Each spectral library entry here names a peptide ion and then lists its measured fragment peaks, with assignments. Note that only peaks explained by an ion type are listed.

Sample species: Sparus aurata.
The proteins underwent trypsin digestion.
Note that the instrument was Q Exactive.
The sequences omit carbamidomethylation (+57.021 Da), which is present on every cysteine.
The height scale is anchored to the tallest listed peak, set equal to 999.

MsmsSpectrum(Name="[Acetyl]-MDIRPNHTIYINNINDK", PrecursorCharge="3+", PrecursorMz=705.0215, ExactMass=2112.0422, mz=[146.063, 147.112, 174.057, 187.143, 215.138, 229.092, 249.158, 262.138, 277.153, 342.175, 359.154, 376.180, 453.714, 495.232, 504.237, 551.774, 558.268, 560.779, 603.310, 642.310, 699.014, 699.347, 717.348, 769.361, 812.897, 830.431, 906.421, 993.495, 1106.578], I=[188, 505, 180, 899, 591, 167, 359, 297, 284, 213, 149, 477, 705, 963, 999, 259, 189, 301, 204, 358, 290, 449, 507, 801, 224, 479, 310, 827, 351], ann=["a1", "y1", "b1", "internal TI-CO", "internal TI", "internal NN", "internal IY-CO", "y2", "internal IY", "internal INN", "y3-NH3", "y3", "b7²⁺", "b8-H2O²⁺", "b8²⁺", "b9-H2O²⁺", "b4", "b9²⁺", "y5", "b10²⁺", "prec-H2O³⁺", "prec-NH3³⁺", "y6", "b6", "b13²⁺", "y7", "b7", "y8", "y9"])
Confidence in the match: 0.99